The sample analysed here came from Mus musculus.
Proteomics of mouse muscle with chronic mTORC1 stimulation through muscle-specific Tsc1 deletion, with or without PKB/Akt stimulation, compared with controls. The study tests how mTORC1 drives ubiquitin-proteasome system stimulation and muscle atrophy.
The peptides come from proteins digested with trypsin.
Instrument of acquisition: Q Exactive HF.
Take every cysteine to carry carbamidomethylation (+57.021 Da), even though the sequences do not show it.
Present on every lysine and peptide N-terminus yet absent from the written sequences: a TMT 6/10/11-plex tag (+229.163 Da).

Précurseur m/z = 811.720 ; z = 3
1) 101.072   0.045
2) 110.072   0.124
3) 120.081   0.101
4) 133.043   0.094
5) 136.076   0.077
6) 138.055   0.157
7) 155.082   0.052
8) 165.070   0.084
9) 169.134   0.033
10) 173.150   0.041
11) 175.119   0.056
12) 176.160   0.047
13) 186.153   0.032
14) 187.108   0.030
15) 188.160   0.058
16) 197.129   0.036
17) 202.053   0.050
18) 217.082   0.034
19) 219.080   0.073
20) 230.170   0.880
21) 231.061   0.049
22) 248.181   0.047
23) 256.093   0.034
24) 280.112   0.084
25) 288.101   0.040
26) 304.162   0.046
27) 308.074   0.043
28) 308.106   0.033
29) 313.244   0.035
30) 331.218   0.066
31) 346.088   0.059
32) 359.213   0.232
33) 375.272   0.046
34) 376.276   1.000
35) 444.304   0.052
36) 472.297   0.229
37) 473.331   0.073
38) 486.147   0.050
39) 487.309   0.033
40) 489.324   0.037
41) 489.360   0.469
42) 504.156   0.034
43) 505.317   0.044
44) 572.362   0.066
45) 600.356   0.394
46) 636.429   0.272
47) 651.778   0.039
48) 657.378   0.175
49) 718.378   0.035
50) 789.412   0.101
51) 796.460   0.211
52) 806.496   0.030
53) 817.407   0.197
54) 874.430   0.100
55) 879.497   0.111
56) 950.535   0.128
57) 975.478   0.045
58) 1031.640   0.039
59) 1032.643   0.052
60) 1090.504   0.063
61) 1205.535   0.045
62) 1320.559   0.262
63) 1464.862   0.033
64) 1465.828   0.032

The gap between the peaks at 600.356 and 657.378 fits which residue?
A difference of 57.022 is observed; it matches glycine (G), residue mass 57.021.

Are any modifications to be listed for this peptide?
Yes, this peptide carries oxidation on M13.

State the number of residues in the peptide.
17 amino acid residues.

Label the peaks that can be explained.
376.276 → y1 +K
489.360 → y2 +I
636.429 → y3 +F
796.460 → y4 +C
359.213 → b1 +E
472.297 → b2 +L
600.356 → b3 +Q
657.378 → b4 +G
817.407 → b5 +C
874.430 → b6 +G
975.478 → b7 +T
1090.504 → b8 +D
1205.535 → b9 +D
1320.559 → b10 +D
879.497 → y5-64
950.535 → y6-64
331.218 → a1
444.304 → a2
572.362 → a3
789.412 → a5
217.082 → internal-TD
219.080 → internal-AM[Oxidation]
231.061 → internal-DD
280.112 → internal-CF-28
308.074 → internal-M[Oxidation]C
308.106 → internal-CF
346.088 → internal-DDD
101.072 → Q immonium
120.081 → F immonium
133.043 → C(cam) immonium
230.170 → intact tag

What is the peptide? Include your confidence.
ELQGCGTDDDVAM[Oxidation]CFIK (90%)

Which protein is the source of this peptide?
Obscurin (Obscn, A2AAJ9), residues 6706 to 6722.

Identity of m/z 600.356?
Peak m/z 600.356 -> b3: the first 3 residues (ELQ), charge 1+.

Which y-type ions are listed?
y1, y2, y3 and y4.

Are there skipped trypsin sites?
Zero missed sites.